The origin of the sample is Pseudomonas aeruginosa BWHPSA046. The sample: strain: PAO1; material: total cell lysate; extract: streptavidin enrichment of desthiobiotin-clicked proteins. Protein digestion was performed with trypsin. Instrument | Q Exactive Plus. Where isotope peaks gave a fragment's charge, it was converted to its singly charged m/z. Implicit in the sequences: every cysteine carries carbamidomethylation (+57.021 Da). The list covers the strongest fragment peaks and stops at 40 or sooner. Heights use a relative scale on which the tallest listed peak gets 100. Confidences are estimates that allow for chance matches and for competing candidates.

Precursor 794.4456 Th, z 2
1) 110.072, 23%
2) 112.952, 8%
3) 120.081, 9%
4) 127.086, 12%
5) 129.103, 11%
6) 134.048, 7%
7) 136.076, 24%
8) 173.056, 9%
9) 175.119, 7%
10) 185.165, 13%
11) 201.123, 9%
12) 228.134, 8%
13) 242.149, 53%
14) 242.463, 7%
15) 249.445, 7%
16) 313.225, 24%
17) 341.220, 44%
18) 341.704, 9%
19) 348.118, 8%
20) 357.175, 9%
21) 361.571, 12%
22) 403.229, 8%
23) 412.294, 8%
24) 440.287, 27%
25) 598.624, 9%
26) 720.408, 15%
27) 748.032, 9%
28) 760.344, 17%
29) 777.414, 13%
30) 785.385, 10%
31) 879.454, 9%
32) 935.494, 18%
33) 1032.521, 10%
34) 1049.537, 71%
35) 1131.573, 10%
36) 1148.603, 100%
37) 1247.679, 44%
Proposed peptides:
- AGLVVVNTNPLYTAR - 99%
PTMs: none | Explained intensity: 66% | Bond coverage: 7 of 14 | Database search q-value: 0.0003 | Observed mass: 1586.877 Da
Fragment ions: 136.076 is imm. Y, 175.119 is y1, 242.149 is b3, 313.225 is a4, 341.220 is b4, 412.294 is a5, 440.287 is b5, 720.408 is y6, 935.494 is y8, 1032.521 is y9-17, 1049.537 is y9, 1131.573 is y10-17, 1148.603 is y10, 1247.679 is y11